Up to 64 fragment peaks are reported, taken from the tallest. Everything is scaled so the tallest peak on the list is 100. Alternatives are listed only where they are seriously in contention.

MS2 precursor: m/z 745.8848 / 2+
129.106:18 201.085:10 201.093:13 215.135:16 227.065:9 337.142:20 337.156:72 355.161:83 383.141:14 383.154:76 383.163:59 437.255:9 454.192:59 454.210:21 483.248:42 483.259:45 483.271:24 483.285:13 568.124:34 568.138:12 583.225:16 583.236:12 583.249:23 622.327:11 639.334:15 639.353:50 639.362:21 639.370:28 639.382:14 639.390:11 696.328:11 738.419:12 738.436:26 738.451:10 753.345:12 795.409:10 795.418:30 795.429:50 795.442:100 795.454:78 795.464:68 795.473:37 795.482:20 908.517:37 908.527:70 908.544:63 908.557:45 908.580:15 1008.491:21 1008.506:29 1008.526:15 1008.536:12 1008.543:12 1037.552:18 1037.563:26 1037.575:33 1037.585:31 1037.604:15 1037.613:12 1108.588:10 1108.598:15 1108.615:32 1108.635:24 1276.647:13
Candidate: (pyro)-QDGVAELGVRPGGGPV - 0.99
Calculated mass: 1489.7525 Da; Mass error: +1.7 ppm; Explained intensity: 36%; Neutral mass: 1489.755 Da; Residues whose order the peaks leave open: Q1-D2, G3-V4, P11-G14, P15-V16
Assignments: {"y9": 795.442, "a4": 355.161, "b4": 383.154, "y10": 908.527, "b5": 454.192, "y7": 639.353, "y6": 483.259, "y11": 1037.575, "y12": 1108.615, "b10": 1008.506, "y2": 215.135, "b14": 1276.647, "b8": 753.345, "b6": 583.236, "y8": 738.419, "b7": 696.328, "y7-NH3": 622.327, "b2": 227.065}

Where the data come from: Material from Homo sapiens was analysed. Conditions of this sample: run type: fraction series; strain: IHW09100; material: HLA-homozygous B lymphoblastoid cells; medium: RPMI with 15% fetal bovine serum and sodium pyruvate; extract: HLA-DQ-bound peptides (SPVL3 antibody affinity eluate); fraction: RP-HPLC fraction 21. The samples were not digested with a protease. Data acquired on TripleTOF 5600.